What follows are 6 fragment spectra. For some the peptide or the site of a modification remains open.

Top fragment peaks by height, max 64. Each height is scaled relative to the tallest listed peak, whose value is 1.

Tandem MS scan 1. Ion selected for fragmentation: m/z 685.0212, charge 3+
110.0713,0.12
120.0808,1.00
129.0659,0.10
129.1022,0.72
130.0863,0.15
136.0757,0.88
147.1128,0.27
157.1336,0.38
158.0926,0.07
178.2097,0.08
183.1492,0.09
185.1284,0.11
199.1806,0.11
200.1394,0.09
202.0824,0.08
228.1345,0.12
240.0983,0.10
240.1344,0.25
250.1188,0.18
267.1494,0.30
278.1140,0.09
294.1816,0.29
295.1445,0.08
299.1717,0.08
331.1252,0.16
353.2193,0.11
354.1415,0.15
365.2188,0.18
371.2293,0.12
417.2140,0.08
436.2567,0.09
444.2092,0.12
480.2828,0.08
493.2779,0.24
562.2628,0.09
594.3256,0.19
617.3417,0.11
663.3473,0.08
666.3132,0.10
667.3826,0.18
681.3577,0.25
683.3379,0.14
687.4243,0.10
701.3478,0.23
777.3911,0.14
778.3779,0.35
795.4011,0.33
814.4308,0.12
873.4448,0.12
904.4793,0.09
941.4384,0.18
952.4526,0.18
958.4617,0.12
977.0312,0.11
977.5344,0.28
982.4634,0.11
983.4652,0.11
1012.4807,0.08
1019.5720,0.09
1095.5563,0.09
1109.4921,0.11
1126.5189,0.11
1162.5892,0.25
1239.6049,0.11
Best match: [-18.0106]-EKLSNELLNAYNSTGAAFK picked at isotope +1
ID confidence: almost certain
Other possibilities: none in contention
Identified fragments:
110.0713,0.12 ?
120.0808,1.00 immonium F
129.0659,0.10 internal-GA
129.1022,0.72 y1-H2O
130.0863,0.15 y1-NH3
136.0757,0.88 immonium Y
147.1128,0.27 y1
157.1336,0.38 ?
158.0926,0.07 ?
178.2097,0.08 ?
183.1492,0.09 ?
185.1284,0.11 ?
199.1806,0.11 ?
200.1394,0.09 internal-LN-CO
202.0824,0.08 internal-SN
228.1345,0.12 internal-LN
240.0983,0.10 ?
240.1344,0.25 b2
250.1188,0.18 internal-YN-CO
267.1494,0.30 ?
278.1140,0.09 internal-YN
294.1816,0.29 y2
295.1445,0.08 ?
299.1717,0.08 internal-LNA
331.1252,0.16 internal-SNE
353.2193,0.11 b3
354.1415,0.15 ?
365.2188,0.18 y3
371.2293,0.12 ?
417.2140,0.08 ?
436.2567,0.09 y4
444.2092,0.12 internal-LSNE
480.2828,0.08 ?
493.2779,0.24 y5
562.2628,0.09 ?
594.3256,0.19 y6
617.3417,0.11 ?
663.3473,0.08 y7-H2O
666.3132,0.10 b6-NH3
667.3826,0.18 ?
681.3577,0.25 y7
683.3379,0.14 b6
687.4243,0.10 ?
701.3478,0.23 ?
777.3911,0.14 y8-H2O
778.3779,0.35 y8-NH3
795.4011,0.33 y8
814.4308,0.12 ?
873.4448,0.12 ?
904.4793,0.09 ?
941.4384,0.18 y9-NH3
952.4526,0.18 ?
958.4617,0.12 y9
977.0312,0.11 ?
977.5344,0.28 ?
982.4634,0.11 ?
983.4652,0.11 ?
1012.4807,0.08 y10-NH3
1019.5720,0.09 ?
1095.5563,0.09 ?
1109.4921,0.11 ?
1126.5189,0.11 y11-NH3
1162.5892,0.25 ?
1239.6049,0.11 ?

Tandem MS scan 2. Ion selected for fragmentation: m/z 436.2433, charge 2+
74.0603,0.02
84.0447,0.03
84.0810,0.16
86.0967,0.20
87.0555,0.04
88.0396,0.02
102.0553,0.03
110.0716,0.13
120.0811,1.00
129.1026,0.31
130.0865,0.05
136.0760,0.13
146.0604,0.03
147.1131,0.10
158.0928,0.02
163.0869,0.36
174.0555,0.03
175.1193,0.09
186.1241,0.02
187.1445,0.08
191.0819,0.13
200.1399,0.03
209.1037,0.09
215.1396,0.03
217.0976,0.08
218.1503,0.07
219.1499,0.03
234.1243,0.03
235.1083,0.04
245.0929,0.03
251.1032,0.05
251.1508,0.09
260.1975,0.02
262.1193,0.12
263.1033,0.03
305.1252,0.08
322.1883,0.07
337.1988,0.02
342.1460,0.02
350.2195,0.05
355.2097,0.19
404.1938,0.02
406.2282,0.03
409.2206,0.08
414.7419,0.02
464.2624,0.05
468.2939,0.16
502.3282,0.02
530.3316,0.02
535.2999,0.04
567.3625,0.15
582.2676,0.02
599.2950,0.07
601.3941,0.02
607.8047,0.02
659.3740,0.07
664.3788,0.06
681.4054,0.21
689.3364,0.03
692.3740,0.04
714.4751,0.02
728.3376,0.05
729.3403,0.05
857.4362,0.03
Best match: [+42.0106]-FNVLHAK picked at isotope +1
ID confidence: highly likely
Other possibilities: none in contention
Identified fragments:
74.0603,0.02 ?
84.0447,0.03 ?
84.0810,0.16 immonium K-NH3
86.0967,0.20 immonium L/I
87.0555,0.04 immonium N
88.0396,0.02 ?
102.0553,0.03 ?
110.0716,0.13 immonium H
120.0811,1.00 immonium F
129.1026,0.31 y1-H2O
130.0865,0.05 y1-NH3
136.0760,0.13 ?
146.0604,0.03 ?
147.1131,0.10 y1
158.0928,0.02 ?
163.0869,0.36 ?
174.0555,0.03 ?
175.1193,0.09 ?
186.1241,0.02 ?
187.1445,0.08 ?
191.0819,0.13 ?
200.1399,0.03 y2-H2O
209.1037,0.09 internal-HA
215.1396,0.03 ?
217.0976,0.08 ?
218.1503,0.07 y2
219.1499,0.03 ?
234.1243,0.03 ?
235.1083,0.04 ?
245.0929,0.03 ?
251.1032,0.05 ?
251.1508,0.09 internal-LH
260.1975,0.02 ?
262.1193,0.12 ?
263.1033,0.03 ?
305.1252,0.08 ?
322.1883,0.07 internal-LHA
337.1988,0.02 y3-H2O
342.1460,0.02 ?
350.2195,0.05 internal-VLH
355.2097,0.19 y3
404.1938,0.02 ?
406.2282,0.03 ?
409.2206,0.08 ?
414.7419,0.02 ?
464.2624,0.05 internal-NVLH
468.2939,0.16 y4
502.3282,0.02 ?
530.3316,0.02 ?
535.2999,0.04 ?
567.3625,0.15 y5
582.2676,0.02 ?
599.2950,0.07 ?
601.3941,0.02 ?
607.8047,0.02 ?
659.3740,0.07 ?
664.3788,0.06 y6-NH3
681.4054,0.21 y6
689.3364,0.03 ?
692.3740,0.04 ?
714.4751,0.02 ?
728.3376,0.05 ?
729.3403,0.05 ?
857.4362,0.03 ?

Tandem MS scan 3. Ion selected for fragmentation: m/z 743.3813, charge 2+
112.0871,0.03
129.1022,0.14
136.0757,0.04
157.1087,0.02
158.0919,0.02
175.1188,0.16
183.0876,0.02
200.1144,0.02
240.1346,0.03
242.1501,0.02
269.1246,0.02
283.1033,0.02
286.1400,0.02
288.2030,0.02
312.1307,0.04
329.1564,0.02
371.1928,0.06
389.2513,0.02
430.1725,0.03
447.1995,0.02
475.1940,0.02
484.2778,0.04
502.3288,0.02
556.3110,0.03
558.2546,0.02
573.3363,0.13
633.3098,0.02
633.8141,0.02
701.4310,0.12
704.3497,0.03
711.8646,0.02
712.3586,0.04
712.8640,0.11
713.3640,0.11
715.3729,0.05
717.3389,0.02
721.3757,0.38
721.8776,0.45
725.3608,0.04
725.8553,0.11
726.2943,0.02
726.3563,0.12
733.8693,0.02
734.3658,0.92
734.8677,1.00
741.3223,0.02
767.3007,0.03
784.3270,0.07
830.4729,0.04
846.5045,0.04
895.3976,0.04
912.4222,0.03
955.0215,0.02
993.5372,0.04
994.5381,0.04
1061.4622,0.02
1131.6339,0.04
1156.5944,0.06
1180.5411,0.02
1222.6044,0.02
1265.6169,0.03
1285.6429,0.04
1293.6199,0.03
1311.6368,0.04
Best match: unidentified

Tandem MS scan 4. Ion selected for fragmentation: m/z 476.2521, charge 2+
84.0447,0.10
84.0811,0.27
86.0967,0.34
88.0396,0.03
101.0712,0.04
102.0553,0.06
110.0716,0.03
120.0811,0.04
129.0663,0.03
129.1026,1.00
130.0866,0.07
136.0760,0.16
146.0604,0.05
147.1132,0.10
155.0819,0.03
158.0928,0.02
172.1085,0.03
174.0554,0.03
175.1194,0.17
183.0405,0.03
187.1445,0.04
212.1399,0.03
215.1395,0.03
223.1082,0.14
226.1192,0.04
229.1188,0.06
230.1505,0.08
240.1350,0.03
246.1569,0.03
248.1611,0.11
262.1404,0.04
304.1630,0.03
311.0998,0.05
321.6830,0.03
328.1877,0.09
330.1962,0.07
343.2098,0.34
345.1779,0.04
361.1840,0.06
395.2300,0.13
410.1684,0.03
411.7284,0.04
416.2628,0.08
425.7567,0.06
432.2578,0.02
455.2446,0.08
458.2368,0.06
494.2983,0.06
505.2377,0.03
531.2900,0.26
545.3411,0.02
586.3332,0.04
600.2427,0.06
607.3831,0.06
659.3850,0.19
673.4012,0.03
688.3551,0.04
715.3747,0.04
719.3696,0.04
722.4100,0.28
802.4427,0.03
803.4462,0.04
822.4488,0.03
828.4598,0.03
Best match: [+42.0106]-SYKN[+0.9840]QIR
ID confidence: highly likely
Other possibilities: none in contention
Identified fragments:
84.0447,0.10 immonium Q-NH3
84.0811,0.27 immonium K-NH3
86.0967,0.34 immonium L/I
88.0396,0.03 ?
101.0712,0.04 immonium Q
102.0553,0.06 a1
110.0716,0.03 ?
120.0811,0.04 ?
129.0663,0.03 ?
129.1026,1.00 ?
130.0866,0.07 ?
136.0760,0.16 immonium Y
146.0604,0.05 ?
147.1132,0.10 ?
155.0819,0.03 ?
158.0928,0.02 y1-NH3
172.1085,0.03 ?
174.0554,0.03 ?
175.1194,0.17 y1
183.0405,0.03 ?
187.1445,0.04 ?
212.1399,0.03 ?
215.1395,0.03 ?
223.1082,0.14 ?
226.1192,0.04 ?
229.1188,0.06 ?
230.1505,0.08 ?
240.1350,0.03 ?
246.1569,0.03 ?
248.1611,0.11 ?
262.1404,0.04 ?
304.1630,0.03 ?
311.0998,0.05 ?
321.6830,0.03 y5-NH3++
328.1877,0.09 ?
330.1962,0.07 y5++
343.2098,0.34 ?
345.1779,0.04 ?
361.1840,0.06 ?
395.2300,0.13 ?
410.1684,0.03 ?
411.7284,0.04 y6++
416.2628,0.08 y3
425.7567,0.06 ?
432.2578,0.02 ?
455.2446,0.08 ?
458.2368,0.06 ?
494.2983,0.06 ?
505.2377,0.03 ?
531.2900,0.26 y4
545.3411,0.02 ?
586.3332,0.04 ?
600.2427,0.06 ?
607.3831,0.06 ?
659.3850,0.19 y5
673.4012,0.03 ?
688.3551,0.04 ?
715.3747,0.04 ?
719.3696,0.04 ?
722.4100,0.28 ?
802.4427,0.03 ?
803.4462,0.04 ?
822.4488,0.03 y6
828.4598,0.03 ?

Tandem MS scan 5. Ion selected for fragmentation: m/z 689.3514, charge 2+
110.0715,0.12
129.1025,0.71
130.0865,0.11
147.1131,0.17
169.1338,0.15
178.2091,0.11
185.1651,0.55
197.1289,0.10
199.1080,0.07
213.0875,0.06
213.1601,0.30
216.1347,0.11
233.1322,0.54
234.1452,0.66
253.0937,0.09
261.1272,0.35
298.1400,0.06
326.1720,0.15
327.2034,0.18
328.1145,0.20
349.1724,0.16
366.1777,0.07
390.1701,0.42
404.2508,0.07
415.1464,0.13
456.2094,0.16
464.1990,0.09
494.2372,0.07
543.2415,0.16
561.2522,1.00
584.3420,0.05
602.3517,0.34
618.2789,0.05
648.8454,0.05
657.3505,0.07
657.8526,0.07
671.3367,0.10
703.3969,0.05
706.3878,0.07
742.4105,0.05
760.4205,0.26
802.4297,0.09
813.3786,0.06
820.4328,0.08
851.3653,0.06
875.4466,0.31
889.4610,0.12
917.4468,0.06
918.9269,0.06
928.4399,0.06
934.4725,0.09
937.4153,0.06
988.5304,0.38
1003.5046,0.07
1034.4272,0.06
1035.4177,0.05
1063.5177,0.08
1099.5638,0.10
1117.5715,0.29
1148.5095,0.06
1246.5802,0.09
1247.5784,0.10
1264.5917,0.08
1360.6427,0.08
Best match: M[+15.9949]LELDGTPTKEK
ID confidence: almost certain
Other possibilities: none in contention
Identified fragments:
110.0715,0.12 ?
129.1025,0.71 y1-H2O
130.0865,0.11 y1-NH3
147.1131,0.17 y1
169.1338,0.15 ?
178.2091,0.11 ?
185.1651,0.55 ?
197.1289,0.10 b2-CH4SO
199.1080,0.07 ?
213.0875,0.06 ?
213.1601,0.30 ?
216.1347,0.11 ?
233.1322,0.54 a2
234.1452,0.66 ?
253.0937,0.09 ?
261.1272,0.35 b2
298.1400,0.06 ?
326.1720,0.15 b3-CH4SO
327.2034,0.18 internal-PTK
328.1145,0.20 ?
349.1724,0.16 ?
366.1777,0.07 ?
390.1701,0.42 b3
404.2508,0.07 y3
415.1464,0.13 ?
456.2094,0.16 ?
464.1990,0.09 ?
494.2372,0.07 ?
543.2415,0.16 ?
561.2522,1.00 ?
584.3420,0.05 y5-H2O
602.3517,0.34 y5
618.2789,0.05 b5
648.8454,0.05 ?
657.3505,0.07 p-CH4SO++
657.8526,0.07 p-CH4SO++ M+1
671.3367,0.10 ?
703.3969,0.05 y6
706.3878,0.07 ?
742.4105,0.05 y7-H2O
760.4205,0.26 y7
802.4297,0.09 ?
813.3786,0.06 ?
820.4328,0.08 ?
851.3653,0.06 ?
875.4466,0.31 y8
889.4610,0.12 ?
917.4468,0.06 ?
918.9269,0.06 ?
928.4399,0.06 ?
934.4725,0.09 ?
937.4153,0.06 ?
988.5304,0.38 y9
1003.5046,0.07 ?
1034.4272,0.06 ?
1035.4177,0.05 ?
1063.5177,0.08 ?
1099.5638,0.10 y10-H2O
1117.5715,0.29 y10
1148.5095,0.06 ?
1246.5802,0.09 ?
1247.5784,0.10 ?
1264.5917,0.08 ?
1360.6427,0.08 ?

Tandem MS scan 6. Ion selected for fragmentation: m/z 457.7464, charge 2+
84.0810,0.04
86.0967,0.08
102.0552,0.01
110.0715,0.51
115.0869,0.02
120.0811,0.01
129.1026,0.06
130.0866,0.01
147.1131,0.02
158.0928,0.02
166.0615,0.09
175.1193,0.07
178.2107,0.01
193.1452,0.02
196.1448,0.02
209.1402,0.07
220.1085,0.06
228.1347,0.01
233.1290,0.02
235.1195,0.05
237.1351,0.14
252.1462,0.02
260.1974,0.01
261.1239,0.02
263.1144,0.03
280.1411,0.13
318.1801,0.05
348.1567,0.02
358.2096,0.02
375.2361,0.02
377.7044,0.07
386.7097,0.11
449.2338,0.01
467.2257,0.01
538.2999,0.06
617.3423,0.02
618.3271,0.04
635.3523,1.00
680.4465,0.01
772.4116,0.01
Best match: [+42.0106]-VHPYSLR picked at isotope +1
ID confidence: highly likely
Other possibilities: none in contention
Identified fragments:
84.0810,0.04 ?
86.0967,0.08 immonium L/I
102.0552,0.01 ?
110.0715,0.51 immonium H
115.0869,0.02 ?
120.0811,0.01 ?
129.1026,0.06 ?
130.0866,0.01 ?
147.1131,0.02 ?
158.0928,0.02 y1-NH3
166.0615,0.09 ?
175.1193,0.07 y1
178.2107,0.01 ?
193.1452,0.02 ?
196.1448,0.02 ?
209.1402,0.07 ?
220.1085,0.06 ?
228.1347,0.01 ?
233.1290,0.02 internal-PY-CO
235.1195,0.05 internal-HP
237.1351,0.14 ?
252.1462,0.02 ?
260.1974,0.01 ?
261.1239,0.02 internal-PY
263.1144,0.03 ?
280.1411,0.13 ?
318.1801,0.05 y5++
348.1567,0.02 internal-PYS
358.2096,0.02 y3-NH3
375.2361,0.02 y3
377.7044,0.07 y6-H2O++
386.7097,0.11 y6++
449.2338,0.01 ?
467.2257,0.01 ?
538.2999,0.06 y4
617.3423,0.02 y5-H2O
618.3271,0.04 y5-NH3
635.3523,1.00 y5
680.4465,0.01 ?
772.4116,0.01 y6

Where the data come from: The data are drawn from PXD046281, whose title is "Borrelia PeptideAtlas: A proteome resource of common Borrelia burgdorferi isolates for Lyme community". Sample species: Borreliella burgdorferi. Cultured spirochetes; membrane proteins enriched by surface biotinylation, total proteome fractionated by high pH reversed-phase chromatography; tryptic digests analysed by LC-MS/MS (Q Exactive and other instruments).